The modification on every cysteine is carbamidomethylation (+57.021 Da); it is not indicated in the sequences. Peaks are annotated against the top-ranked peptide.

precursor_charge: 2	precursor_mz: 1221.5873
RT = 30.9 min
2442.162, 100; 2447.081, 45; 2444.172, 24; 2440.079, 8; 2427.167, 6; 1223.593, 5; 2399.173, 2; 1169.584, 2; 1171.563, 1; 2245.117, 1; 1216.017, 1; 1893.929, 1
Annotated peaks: none made
Call: unidentified

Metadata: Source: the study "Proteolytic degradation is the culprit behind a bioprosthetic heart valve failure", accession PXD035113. Sample from Homo sapiens. The proteins were cleaved with trypsin. MS used: maXis.